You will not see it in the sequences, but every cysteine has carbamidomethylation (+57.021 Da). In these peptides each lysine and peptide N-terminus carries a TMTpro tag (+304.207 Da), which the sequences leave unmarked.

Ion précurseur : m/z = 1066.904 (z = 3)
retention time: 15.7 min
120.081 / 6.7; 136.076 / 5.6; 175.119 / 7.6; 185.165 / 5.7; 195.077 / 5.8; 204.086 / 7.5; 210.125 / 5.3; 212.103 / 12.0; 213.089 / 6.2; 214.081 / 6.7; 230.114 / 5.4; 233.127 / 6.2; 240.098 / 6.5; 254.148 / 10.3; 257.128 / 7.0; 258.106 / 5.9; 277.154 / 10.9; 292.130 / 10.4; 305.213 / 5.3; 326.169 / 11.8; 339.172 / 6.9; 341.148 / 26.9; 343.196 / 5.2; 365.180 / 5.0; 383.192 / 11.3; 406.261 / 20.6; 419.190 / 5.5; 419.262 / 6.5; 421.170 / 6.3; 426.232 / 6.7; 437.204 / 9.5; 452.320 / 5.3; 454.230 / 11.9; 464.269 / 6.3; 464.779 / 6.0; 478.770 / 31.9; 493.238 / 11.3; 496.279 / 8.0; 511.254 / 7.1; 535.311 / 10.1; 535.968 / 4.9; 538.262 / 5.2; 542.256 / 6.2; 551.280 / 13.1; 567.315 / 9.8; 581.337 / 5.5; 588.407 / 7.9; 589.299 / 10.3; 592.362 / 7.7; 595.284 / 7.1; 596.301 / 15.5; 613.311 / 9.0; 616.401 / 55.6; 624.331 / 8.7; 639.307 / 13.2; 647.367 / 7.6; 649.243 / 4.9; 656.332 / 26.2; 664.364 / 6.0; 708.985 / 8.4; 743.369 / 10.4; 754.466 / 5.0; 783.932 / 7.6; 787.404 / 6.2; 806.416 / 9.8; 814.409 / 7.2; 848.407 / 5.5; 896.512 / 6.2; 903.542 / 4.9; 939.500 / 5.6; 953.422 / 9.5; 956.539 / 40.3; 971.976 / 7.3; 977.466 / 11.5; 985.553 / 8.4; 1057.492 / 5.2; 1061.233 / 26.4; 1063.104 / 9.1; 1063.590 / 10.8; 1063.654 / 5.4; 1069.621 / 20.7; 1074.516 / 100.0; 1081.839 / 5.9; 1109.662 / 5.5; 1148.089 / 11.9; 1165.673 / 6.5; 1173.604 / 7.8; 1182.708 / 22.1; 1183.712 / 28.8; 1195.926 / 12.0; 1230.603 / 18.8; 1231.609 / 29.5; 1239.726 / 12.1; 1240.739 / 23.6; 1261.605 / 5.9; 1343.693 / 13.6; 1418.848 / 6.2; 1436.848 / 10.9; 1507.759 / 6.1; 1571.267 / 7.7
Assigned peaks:
  136.076 imm(Y)
  175.119 y1+
  212.103 int(PN)
  230.114 int(EQ-CO)
  240.098 int(EQ-H2O)
  254.148 int(GPV)
  258.106 int(EQ)
  277.154 int(YL)
  292.130 int(QY)
  305.213 whole tag
  326.169 int(PVE)
  341.148 int(PNE)
  383.192 int(GPVE)
  406.261 b1+
  419.190 int(PYAS)
  421.170 int(EQY)
  454.230 int(LPNE)
  542.256 y5-NH3+
  551.280 int(PLPNE)
  567.315 int(PNEIL)
  588.407 a3+
  616.401 b3+
  624.331 int(PNEILG)
  639.307 y6-NH3+
  656.332 y6+
  664.364 int(PLPNEI)
  743.369 y7+
  814.409 y8+
  939.500 b6-NH3+
  956.539 b6+
  971.976 y18-NH3++
  977.466 y9+
  1057.492 y10-NH3+
  1061.233 precursor-NH3+++
  1069.621 b7+
  1074.516 y10+
  1165.673 b8-NH3+
  1173.604 y11+
  1182.708 b8+
  1183.712 b8+ isotope
  1230.603 y12+
  1239.726 b9+
  1343.693 y13+
Leading candidate: TPLPNEILGPVEQYLGVPYASPPTGER
Assignment confidence: near certain, 99%
Calculated monoisotopic mass: 3197.6933 Da; Explained intensity: 58%; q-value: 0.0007; Protein match: Neuroligin-4, X-linked (NLGN4X, Q8N0W4); Residues: 60-86; Observed mass: 3197.690 Da; Residues the ladder does not order: P2-L3, P4-E6, P10-Y14, P22-E26

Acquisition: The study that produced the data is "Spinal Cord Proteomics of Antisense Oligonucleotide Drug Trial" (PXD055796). The specimen is from Homo sapiens. Recorded for this sample: run type: fraction series; material: spinal cord tissue; extract: high-pH reversed-phase peptide fraction; fraction: 06. Protease: trypsin. How were the spectra acquired? On Orbitrap Astral, using HCD.